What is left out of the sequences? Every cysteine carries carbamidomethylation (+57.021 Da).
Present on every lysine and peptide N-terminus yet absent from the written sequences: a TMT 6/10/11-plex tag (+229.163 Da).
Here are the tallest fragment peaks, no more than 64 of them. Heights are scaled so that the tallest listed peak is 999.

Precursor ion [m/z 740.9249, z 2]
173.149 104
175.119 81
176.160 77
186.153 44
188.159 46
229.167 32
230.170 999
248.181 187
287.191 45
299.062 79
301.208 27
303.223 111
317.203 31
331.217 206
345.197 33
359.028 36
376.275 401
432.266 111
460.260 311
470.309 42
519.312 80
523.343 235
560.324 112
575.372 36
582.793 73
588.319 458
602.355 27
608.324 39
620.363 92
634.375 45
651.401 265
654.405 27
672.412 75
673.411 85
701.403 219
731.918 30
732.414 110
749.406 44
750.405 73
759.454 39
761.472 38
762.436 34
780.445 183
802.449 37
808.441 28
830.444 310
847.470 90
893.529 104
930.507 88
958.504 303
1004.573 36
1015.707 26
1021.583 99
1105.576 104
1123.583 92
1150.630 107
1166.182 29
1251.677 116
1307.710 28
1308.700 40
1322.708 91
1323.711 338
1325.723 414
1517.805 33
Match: TEQLEQFK - almost certain, 99%
Mods: only the fixed ones; Chemical formula: C61[13C]8H111N13[15N]2O20; Calculated monoisotopic mass: 1479.8339 Da; Precursor error: +0.9 ppm; Matched intensity: 64%; Cleavages seen: 7 of 7; Protein's organism: Homo sapiens; Neutral mass: 1479.835 Da; Peptide ends: one end was not made by the enzyme; Stretches of unproven order: none
Annotated peaks: 230.170 tag ion, 303.223 a1, 331.217 b1, 376.275 y1, 432.266 a2, 460.260 b2, 523.343 y2, 560.324 a3, 588.319 b3, 634.375 y3-17, 651.401 y3, 673.411 a4, 701.403 b4, 731.918 prec-18^2+, 732.414 prec-17^2+, 762.436 y4-18, 780.445 y4, 802.449 a5, 830.444 b5, 893.529 y5, 930.507 a6, 958.504 b6, 1021.583 y6, 1105.576 b7, 1150.630 y7

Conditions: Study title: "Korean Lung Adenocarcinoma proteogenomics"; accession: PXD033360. Taxon: Homo sapiens. Recorded for this sample: material: lung tissue; clinical group: never-smoker lung adenocarcinoma without EGFR or ALK alteration; extract: tryptic peptides, high-pH reversed-phase fraction, global proteome; fraction: 10. The digesting enzyme was trypsin. Spectra were acquired by HCD fragmentation; the instrument was Q Exactive.